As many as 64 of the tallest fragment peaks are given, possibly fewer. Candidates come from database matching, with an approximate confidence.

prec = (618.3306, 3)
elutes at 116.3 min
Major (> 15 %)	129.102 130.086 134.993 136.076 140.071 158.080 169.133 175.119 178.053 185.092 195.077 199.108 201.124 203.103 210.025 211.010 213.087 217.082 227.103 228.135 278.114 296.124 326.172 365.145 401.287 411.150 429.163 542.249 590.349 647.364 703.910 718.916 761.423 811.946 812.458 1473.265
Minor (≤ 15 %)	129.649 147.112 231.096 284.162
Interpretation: ETTDLNPPERVAELLR
Posterior probability: 0.90
Modifications: none
Molecular formula: C79H133N23O28
Monoisotopic mass: 1851.9690 Da
Matched intensity: 39%
Backbone bonds with an ion: 7 of 15
Protein: G domain-containing protein (LtaPh_2504800, A0A640KJA2)
Residues: 279-294
Observed mass: 1851.970 Da
Annotated peaks: 175.12 -> y1; 203.10 -> a2; 213.09 -> b2-H2O; 231.10 -> b2; 401.29 -> y3; 429.16 -> b4-H2O; 542.25 -> b5-H2O; 590.35 -> y10²⁺; 647.36 -> y11²⁺; 703.91 -> y12²⁺; 761.42 -> y13²⁺; 811.95 -> y14²⁺

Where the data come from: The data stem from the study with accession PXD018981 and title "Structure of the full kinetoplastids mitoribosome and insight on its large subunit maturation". The study covers Leishmania tarentolae and Trypanosoma cruzi cruzi. Proteins precipitated in cold ammonium acetate/methanol, digested with trypsin, analysed by nanoLC-MS/MS on a Q Exactive Plus with EASY-nanoLC 1000, label-free. The digestion used trypsin. The technique used to fragment the peptides was HCD.